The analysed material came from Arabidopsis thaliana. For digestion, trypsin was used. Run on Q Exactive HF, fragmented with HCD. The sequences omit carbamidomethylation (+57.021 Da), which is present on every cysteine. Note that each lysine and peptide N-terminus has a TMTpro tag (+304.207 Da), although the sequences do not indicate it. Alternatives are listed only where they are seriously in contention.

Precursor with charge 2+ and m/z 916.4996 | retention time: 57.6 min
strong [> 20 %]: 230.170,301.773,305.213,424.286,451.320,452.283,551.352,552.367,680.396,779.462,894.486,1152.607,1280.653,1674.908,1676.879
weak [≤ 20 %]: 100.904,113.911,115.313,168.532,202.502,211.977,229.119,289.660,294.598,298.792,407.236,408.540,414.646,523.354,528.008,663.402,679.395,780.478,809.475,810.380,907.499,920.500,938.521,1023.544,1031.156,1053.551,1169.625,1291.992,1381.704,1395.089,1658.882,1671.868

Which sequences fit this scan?
FVEVDEEQTK
Estimated confidence: confident

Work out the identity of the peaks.
* 451.320 = y(1) +K
* 552.367 = y(2) +T
* 809.475 = y(4) +EQ
* 938.521 = y(5) +E
* 1053.551 = y(6) +D
* 1152.607 = y(7) +V
* 452.283 = b(1) +F
* 551.352 = b(2) +V
* 680.396 = b(3) +E
* 779.462 = b(4) +V
* 894.486 = b(5) +D
* 1023.544 = b(6) +E
* 1280.653 = b(8) +EQ
* 1381.704 = b(9) +T
* 663.402 = y(3)-NH3
* 920.500 = y(5)-H2O
* 424.286 = a(1)
* 523.354 = a(2)
* 907.499 = precursor-H2O++
* 229.119 = int. VE
* 305.213 = cleaved tag

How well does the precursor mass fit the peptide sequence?
The calculated m/z comes out at 916.5003, for an error of -0.8 ppm.

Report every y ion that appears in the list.
y1, y2, y4, y5, y6 and y7.